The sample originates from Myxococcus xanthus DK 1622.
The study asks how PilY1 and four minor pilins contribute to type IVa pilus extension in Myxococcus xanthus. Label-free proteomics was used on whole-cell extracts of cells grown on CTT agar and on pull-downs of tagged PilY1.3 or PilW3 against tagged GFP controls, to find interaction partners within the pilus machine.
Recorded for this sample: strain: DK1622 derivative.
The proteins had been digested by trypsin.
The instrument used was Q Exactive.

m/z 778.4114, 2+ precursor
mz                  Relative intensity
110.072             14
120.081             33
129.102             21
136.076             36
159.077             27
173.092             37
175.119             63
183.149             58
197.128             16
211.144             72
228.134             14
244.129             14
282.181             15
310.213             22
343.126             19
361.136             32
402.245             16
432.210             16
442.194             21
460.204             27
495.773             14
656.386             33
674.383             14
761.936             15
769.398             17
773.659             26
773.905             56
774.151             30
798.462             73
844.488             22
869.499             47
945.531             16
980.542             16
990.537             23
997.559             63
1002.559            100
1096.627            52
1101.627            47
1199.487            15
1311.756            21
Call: SASDVVQAPLWGLGR [very high]
Mods: none; Elemental formula: C69H110N20O21; Theoretical neutral mass: 1554.8154 Da; Mass error: -4.6 ppm; Matched intensity: 38%; Bonds covered: 8 of 14; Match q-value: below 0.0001; Protein match: Polyketide synthase type I (MXAN_4526, Q1D3S9); Residues: 1373-1387; Organism: Myxococcus xanthus; Order taken from the database: S1-A2, S3-D4, P9-W11, G12-G14
Identified fragments: 159.077: b2 | 175.119: y1 | 228.134: internal-GLG | 282.181: internal-APL | 343.126: b4-H2O | 361.136: b4 | 402.245: y4 | 432.210: a5 | 442.194: b5-H2O | 460.204: b5 | 798.462: y7 | 869.499: y8 | 997.559: y9 | 1096.627: y10
Probably mixed in: TAAPLVGTGIESIVAR, charge 2, m/z 777.95; its peaks: 173.092: b2 | 244.129: b3 | 674.383: y6 | 844.488: y8 | 945.531: y9 | 1002.559: y10 | 1101.627: y11 | 1311.756: y13